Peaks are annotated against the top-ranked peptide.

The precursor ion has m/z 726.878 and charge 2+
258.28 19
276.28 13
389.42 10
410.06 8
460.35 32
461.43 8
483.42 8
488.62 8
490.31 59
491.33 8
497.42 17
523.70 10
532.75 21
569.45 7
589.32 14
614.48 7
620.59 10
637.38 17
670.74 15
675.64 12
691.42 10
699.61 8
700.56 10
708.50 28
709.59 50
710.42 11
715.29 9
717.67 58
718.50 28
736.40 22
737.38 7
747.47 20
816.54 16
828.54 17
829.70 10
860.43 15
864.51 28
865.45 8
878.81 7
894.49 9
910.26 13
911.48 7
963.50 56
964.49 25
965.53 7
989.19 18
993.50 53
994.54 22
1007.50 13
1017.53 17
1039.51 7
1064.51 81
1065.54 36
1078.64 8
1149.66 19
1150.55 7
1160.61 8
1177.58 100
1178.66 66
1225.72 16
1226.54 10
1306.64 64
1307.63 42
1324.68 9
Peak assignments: y2 (276.28), y4 (460.35), y5 (589.32), y7 (816.54), y8 (963.50), y9 (1078.64), y10 (1225.72), y11++ (691.42), b4 (490.31), b5 (637.38), b6 (736.40), b7 (864.51), b8 (993.50), b8++ (497.42), b9 (1064.51), b9++ (532.75), b10 (1177.58), b11 (1306.64), b10-NH3 (1160.61), a10 (1149.66), precursor-H2O++ (717.67), y4 M+1 (461.43), b4 M+1 (491.33), b6 M+1 (737.38), b7 M+1 (865.45), y8 M+1 (964.49), b8 M+1 (994.54), b9 M+1 (1065.54), b10 M+1 (1178.66), y10 M+1 (1226.54), b11 M+1 (1307.63)
Likeliest peptide: ARFDFVQEAIEK (confidence 99%)
PTMs: none | Calculated mass: 1451.7409 Da | Matched intensity: 68% | Bond coverage: 11 of 11 | Precursor neutral mass: 1451.741 Da

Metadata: The study covers Bathymodiolus thermophilus and Bathymodiolus azoricus. Sample conditions: material: gill tissue. Cleaved with trypsin. Fragment tolerance: 0.5 m/z.